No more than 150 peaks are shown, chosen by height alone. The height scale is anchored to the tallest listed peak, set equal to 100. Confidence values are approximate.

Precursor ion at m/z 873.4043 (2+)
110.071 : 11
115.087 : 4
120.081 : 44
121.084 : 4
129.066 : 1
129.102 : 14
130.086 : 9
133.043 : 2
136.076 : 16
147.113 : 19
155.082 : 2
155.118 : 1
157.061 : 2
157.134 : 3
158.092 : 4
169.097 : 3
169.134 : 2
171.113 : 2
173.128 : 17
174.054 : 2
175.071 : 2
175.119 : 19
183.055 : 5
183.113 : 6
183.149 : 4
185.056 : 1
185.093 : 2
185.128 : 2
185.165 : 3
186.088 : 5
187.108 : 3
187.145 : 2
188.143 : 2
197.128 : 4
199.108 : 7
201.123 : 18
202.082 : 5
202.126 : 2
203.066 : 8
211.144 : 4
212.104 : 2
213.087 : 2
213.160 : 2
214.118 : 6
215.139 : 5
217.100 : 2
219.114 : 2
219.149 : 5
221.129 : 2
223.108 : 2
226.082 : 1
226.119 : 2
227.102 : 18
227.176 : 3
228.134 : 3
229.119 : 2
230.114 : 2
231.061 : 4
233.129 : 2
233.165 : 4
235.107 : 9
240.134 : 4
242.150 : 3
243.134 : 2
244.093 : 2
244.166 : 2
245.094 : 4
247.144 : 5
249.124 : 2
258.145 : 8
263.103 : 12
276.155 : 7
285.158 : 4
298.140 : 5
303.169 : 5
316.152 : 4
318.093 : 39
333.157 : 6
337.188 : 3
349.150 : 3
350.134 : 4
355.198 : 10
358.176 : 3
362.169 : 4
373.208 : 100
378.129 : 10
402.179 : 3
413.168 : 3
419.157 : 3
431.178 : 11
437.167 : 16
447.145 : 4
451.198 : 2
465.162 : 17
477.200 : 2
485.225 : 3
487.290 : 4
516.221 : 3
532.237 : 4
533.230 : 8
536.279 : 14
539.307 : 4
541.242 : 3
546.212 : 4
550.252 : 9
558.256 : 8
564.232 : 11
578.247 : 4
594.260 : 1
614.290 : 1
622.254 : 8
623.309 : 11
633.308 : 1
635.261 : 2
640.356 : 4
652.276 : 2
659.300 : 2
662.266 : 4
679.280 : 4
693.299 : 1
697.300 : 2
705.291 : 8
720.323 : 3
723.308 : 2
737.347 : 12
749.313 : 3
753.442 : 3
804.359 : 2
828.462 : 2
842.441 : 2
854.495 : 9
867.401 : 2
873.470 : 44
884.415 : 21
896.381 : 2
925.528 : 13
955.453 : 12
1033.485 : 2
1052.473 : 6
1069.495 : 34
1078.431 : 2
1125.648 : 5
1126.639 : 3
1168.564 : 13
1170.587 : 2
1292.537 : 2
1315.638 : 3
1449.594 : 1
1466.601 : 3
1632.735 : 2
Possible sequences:
1. ISN[+0.9840]DFVNAFNSYPEK (99%)
Modifications: deamidation on N3; Theoretical neutral mass: 1744.7944 Da; Error: -0.2 ppm; Cleavages seen: 12 of 14; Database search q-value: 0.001; Measured neutral mass: 1744.794 Da; Residues the ladder does not order: I1-S2, S11-Y12
Peak annotations:
- y3+, 373.208
- imm. F, 120.081
- int SN[+0.9840]D, 318.093
- y9+, 1069.495
- y7+, 884.415
- y1+, 147.113
- b2+, 201.123
- int PE, 227.102
- a2+, 173.128
- int SN[+0.9840]DF, 465.162
- imm. Y, 136.076
- y1-H2O+, 129.102
- y10+, 1168.564
- int DF, 263.103
- y6+, 737.347
- y8+, 955.453
- y5+, 623.309
- b4+, 431.178
- y3-H2O+, 355.198
- int N[+0.9840]DF, 378.129
- a5+, 550.252
- y1-NH3+, 130.086
- int DF-CO, 235.107
- int SN[+0.9840], 203.066
- y2-H2O+, 258.145
- int PE-CO, 199.108
- y2+, 276.155
- y9-NH3+, 1052.473
- int VN, 214.118
- b2-H2O+, 183.113
- int NAF, 333.157
- b3-H2O+, 298.140
- int FV-CO, 219.149
- int NS, 202.082
- int FV, 247.144
- int NA, 186.088
- imm. F iso1, 121.084
- int N[+0.9840]D, 231.061
- int DFV, 362.169
- b5+, 578.247
- b3+, 316.152
- int NA-CO, 158.092
- int VNA, 285.158
- int FNS, 349.150
- y6-NH3+, 720.323
- y11+, 1315.638
- b4-H2O+, 413.168
- int N[+0.9840]DFV, 477.200
- int AF, 219.114
- b6-H2O+, 659.300
- b2+ iso1, 202.126
- int SN[+0.9840]-CO, 175.071
- int SN[+0.9840]-H2O, 185.056

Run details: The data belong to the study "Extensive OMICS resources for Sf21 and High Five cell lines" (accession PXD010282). Species listed for the study: Spodoptera frugiperda and Trichoplusia ni. Sample details: strain: Sf21; material: cells; extract: tryptic peptides, high pH reversed-phase prefractionated; method: MaxQuant Andromeda peak list, HCD FTMS. Protein digestion was performed with trypsin. Processing: isotope clusters collapsed and converted to charge 1; other peaks left as measured.